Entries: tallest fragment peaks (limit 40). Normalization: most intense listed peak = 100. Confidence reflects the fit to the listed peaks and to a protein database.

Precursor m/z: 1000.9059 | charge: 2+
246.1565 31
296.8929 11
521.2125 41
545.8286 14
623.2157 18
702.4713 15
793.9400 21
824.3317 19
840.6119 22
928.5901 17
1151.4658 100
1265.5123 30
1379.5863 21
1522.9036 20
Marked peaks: 246.1565 = y2; 521.2125 = y4; 623.2157 = b5; 824.3317 = y7; 1151.4658 = y10; 1265.5123 = y11
Likeliest peptide: M(+15.99)SMQELNPETSTDC(+57.02)DAR (uncertain); MSM(+15.99)QELNPETSTDC(+57.02)DAR (uncertain)
Same sequence; the site is what is uncertain.
From protein: RecQ-like DNA helicase BLM (BLM, P54132)
Location: 348-364
Organism: Homo sapiens
Neutral mass: 1999.797 Da

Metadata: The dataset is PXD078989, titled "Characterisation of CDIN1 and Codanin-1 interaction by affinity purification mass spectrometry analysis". Sample source (organism): Homo sapiens. Conditions of this sample: strain: HUDEP-2. Digestion was done with trypsin. Instrument used: Q Exactive. Fragmentation used: HCD.